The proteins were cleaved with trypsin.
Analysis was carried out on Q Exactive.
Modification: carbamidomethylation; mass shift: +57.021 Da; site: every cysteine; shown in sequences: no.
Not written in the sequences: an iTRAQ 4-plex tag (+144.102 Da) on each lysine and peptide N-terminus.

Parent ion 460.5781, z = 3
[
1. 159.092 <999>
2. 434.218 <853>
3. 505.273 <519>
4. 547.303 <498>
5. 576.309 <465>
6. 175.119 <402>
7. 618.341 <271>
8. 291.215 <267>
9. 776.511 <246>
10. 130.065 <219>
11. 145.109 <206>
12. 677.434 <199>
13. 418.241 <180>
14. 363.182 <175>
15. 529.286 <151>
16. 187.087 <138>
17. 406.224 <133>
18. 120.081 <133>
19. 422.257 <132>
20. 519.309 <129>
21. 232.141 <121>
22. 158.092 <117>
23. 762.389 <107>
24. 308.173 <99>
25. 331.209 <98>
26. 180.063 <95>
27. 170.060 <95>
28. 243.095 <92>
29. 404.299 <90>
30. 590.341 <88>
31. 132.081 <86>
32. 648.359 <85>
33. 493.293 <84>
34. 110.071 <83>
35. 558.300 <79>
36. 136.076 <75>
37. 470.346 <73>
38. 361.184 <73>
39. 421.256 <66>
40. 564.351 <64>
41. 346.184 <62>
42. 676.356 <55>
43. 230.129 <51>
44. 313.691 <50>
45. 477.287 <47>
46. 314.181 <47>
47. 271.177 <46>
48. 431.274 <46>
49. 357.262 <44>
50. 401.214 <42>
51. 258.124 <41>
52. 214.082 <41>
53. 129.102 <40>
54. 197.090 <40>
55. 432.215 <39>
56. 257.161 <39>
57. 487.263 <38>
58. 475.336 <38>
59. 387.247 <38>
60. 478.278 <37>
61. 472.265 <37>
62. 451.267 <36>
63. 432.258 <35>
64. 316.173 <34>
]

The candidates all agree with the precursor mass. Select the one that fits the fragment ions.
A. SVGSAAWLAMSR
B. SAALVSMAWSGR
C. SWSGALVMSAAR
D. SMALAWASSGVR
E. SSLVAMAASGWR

Chosen: D (SMALAWASSGVR).

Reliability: 0.99
Fragment assignments: 159.092 = immonium W | 434.218 = b3 | 505.273 = y5 | 547.303 = b4 | 576.309 = y6 | 175.119 = y1 | 618.341 = b5 | 145.109 = intact tag | 418.241 = y4 | 363.182 = b2 | 406.224 = a3 | 519.309 = a4 | 232.141 = b1 | 158.092 = y1-NH3 | 762.389 = y7 | 331.209 = y3 | 590.341 = a5 | 558.300 = y6-H2O | 230.129 = int AW-CO | 314.181 = y3-NH3 | 401.214 = y4-NH3 | 258.124 = int AW | 257.161 = y2-NH3 | 487.263 = y5-H2O | 316.173 = y9³⁺